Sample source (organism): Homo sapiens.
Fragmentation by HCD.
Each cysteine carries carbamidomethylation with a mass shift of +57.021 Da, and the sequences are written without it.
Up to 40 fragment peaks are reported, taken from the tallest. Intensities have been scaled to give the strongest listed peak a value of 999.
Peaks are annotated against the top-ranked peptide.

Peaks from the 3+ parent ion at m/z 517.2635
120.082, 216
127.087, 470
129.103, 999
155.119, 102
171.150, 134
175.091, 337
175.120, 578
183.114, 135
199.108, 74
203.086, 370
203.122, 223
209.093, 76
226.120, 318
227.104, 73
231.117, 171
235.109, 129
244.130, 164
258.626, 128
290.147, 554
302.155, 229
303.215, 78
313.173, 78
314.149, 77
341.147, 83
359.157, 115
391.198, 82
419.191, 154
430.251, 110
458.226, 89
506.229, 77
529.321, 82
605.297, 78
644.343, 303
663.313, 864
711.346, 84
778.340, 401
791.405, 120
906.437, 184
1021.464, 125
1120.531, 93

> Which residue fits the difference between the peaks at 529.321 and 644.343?
Observed difference: 115.022. Matching residue: aspartate (D). Residue mass: 115.027.

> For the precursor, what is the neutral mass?
Neutral mass = 3 × (m/z − 1.00728) = 1548.769 Da.

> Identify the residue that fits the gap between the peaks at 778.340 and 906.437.
The spacing comes out at 128.097. That corresponds to lysine (K), residue mass 128.095.

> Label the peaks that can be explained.
* 120.08 = imm F
* 175.09 = internal AM-CO
* 175.12 = y1
* 183.11 = b2-NH3
* 199.11 = internal PE-CO
* 203.09 = internal AM
* 203.12 = internal MV-CO
* 209.09 = internal PE-H2O
* 227.10 = internal PE
* 231.12 = internal MV
* 244.13 = internal DK
* 258.63 = y4^2+
* 290.15 = y2
* 302.16 = internal AMV
* 313.17 = b3-H2O
* 359.16 = internal DKD
* 391.20 = internal KDF
* 419.19 = y3
* 430.25 = b4
* 458.23 = internal VDKD
* 506.23 = internal DKDF
* 529.32 = b5
* 644.34 = b6
* 663.31 = y5
* 711.35 = y12^2+
* 778.34 = y6
* 906.44 = y7
* 1021.46 = y8
* 1120.53 = y9

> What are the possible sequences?
KAMVVDKDFPEDR (0.99)